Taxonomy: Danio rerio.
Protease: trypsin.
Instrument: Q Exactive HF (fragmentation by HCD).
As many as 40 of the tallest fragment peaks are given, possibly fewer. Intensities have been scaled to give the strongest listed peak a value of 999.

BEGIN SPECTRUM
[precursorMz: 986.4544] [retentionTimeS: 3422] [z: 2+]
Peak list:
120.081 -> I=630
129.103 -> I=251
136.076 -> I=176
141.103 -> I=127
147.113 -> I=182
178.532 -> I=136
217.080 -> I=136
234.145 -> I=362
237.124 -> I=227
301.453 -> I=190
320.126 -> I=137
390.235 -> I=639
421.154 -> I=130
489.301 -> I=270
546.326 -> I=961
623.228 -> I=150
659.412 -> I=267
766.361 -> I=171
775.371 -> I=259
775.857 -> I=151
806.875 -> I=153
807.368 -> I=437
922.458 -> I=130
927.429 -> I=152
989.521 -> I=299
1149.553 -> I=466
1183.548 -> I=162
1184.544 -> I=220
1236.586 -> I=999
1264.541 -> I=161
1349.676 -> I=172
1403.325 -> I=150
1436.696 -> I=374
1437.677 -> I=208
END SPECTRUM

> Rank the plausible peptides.
- GDFSESLSC[Carbamidomethyl]SNEIGVGVSK, probability 0.99

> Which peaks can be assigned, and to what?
{"imm F": 120.081, "y1-H2O+": 129.103, "y1+": 147.113, "internal SE": 217.080, "y2+": 234.145, "b3+": 320.126, "y4+": 390.235, "y5+": 489.301, "y6+": 546.326, "b6+": 623.228, "y7+": 659.412, "y10+": 989.521, "y11+": 1149.553, "y12+": 1236.586, "y13+": 1349.676, "y14+": 1436.696}

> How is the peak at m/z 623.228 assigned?
Identity of m/z 623.228: b6+ - the first 6 residues (GDFSES), charge 1+.